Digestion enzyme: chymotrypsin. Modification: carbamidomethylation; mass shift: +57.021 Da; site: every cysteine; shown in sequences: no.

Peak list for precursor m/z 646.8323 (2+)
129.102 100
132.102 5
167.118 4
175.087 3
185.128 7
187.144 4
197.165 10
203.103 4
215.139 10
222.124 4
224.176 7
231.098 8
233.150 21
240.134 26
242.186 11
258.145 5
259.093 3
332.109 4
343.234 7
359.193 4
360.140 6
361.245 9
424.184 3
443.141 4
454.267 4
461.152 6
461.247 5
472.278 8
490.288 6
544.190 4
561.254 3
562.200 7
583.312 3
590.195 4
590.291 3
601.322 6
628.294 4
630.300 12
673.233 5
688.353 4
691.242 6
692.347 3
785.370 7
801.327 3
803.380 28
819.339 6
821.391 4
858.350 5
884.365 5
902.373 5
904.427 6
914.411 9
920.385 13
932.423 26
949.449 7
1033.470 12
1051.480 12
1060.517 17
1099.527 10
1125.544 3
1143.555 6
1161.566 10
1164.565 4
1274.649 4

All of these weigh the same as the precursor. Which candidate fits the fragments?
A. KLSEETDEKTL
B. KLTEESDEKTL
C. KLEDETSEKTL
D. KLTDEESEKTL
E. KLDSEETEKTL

Result: B, KLTEESDEKTL. Per candidate, the matched b and y ions number 12 for A, 17 for B, 11 for C, 12 for D and 11 for E.

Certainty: 99%
Fragment ions:
y1 +L	132.102
y2 +T	233.150
y3 +K	361.245
y4 +E	490.288
y6 +SD	692.347
y7 +E	821.391
y9 +TE	1051.480
y10 +L	1164.565
b2 +KL	242.186
b3 +T	343.234
b4 +E	472.278
b5 +E	601.322
b6 +S	688.353
b7 +D	803.380
b8 +E	932.423
b9 +K	1060.517
b10 +T	1161.566
y2-18	215.139
y9-18	1033.470
b2-18	224.176
b4-18	454.267
b5-18	583.312
b7-18	785.370
b8-18	914.411
b10-18	1143.555
a8	904.427
internal-TE-28	203.103
internal-TE	231.098
internal-EK-18	240.134
internal-EK	258.145
internal-EE	259.093
internal-ESD	332.109
internal-EKT	359.193
internal-TEE	360.140
internal-EESD	461.152